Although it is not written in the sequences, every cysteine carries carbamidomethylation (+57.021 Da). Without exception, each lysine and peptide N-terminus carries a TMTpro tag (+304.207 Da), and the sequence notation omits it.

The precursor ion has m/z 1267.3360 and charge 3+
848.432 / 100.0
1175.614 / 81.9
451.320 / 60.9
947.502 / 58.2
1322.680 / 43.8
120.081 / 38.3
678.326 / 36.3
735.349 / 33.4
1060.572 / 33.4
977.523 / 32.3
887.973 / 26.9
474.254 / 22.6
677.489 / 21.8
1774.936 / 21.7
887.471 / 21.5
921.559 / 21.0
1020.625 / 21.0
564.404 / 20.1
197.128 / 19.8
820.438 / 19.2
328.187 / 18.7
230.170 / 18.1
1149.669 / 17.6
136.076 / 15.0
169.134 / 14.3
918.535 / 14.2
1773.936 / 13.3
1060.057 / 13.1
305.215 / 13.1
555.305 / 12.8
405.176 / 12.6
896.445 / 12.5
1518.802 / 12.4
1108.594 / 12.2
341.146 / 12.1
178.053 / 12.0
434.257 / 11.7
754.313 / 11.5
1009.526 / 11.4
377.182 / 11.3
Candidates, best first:
1. EEDGIVLDFPVYPTFPQDFHEVEDLIK (prob. 90%)
Molecular formula: C165[13C]14H265N33[15N]4O53
Theoretical neutral mass: 3798.9530 Da
Precursor neutral mass: 3798.986 Da
Residues whose order the peaks leave open: E2-D3, L7-D8, P10-V11, P13-F15, P16-H20, E23-D24
Fragment ions: 451.320: y1, 564.404: y2, 677.489: y3, 921.559: y5, 1020.625: y6, 1149.669: y7, 1773.936: y12, 887.471: y12^2, 1060.057: y15^2, 434.257: b1, 678.326: b3, 735.349: b4, 848.432: b5, 947.502: b6, 1175.614: b8, 1322.680: b9, 1518.802: b11, 820.438: a5, 169.134: PV-CO internal, 197.128: PV internal, 328.187: VLD internal, 341.146: PQD internal, 754.313: PQDFHE internal, 120.081: immonium F, 136.076: immonium Y, 305.215: tag ion, 887.973: y12^2 13C, 1774.936: y12 13C

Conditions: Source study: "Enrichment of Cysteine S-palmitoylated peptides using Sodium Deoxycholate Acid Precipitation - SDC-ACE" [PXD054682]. Organisms in this study: Acyrthosiphon pisum and Mus musculus. Digestion protease: trypsin. These are HCD spectra.